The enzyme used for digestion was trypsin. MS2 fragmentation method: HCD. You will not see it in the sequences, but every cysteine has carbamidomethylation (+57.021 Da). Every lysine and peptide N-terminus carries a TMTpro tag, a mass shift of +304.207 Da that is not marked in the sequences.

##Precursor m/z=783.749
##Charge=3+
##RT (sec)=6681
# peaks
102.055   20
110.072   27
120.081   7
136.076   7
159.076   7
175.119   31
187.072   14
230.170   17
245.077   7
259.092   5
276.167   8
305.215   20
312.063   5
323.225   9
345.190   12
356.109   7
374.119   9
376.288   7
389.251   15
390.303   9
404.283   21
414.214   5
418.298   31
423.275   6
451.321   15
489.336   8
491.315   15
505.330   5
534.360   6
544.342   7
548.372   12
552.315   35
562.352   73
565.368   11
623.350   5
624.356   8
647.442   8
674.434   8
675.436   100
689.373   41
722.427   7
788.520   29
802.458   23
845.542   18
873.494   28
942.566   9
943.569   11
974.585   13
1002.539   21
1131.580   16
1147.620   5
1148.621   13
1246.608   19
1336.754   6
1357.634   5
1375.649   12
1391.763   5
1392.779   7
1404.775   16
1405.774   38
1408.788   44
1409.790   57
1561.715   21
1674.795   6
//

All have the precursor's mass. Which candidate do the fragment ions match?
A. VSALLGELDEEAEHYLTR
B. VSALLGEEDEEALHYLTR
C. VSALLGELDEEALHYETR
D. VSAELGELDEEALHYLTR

B

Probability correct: 0.99
Labelled peaks:
* 175.119 = y1
* 276.167 = y2
* 389.251 = y3
* 552.315 = y4
* 689.373 = y5
* 345.190 = y5++
* 802.458 = y6
* 873.494 = y7
* 1002.539 = y8
* 1131.580 = y9
* 1246.608 = y10
* 1375.649 = y11
* 1561.715 = y13
* 1674.795 = y14
* 404.283 = b1
* 491.315 = b2
* 562.352 = b3
* 675.436 = b4
* 788.520 = b5
* 845.542 = b6
* 974.585 = b7
* 1357.634 = y11-H2O
* 544.342 = b3-H2O
* 376.288 = a1
* 534.360 = a3
* 647.442 = a4
* 159.076 = int SA
* 187.072 = int GE
* 245.077 = int ED
* 259.092 = int EE
* 356.109 = int EED-H2O
* 374.119 = int EED
* 414.214 = int LHY
* 102.055 = immonium E
* 110.072 = immonium H
* 136.076 = immonium Y
* 305.215 = whole tag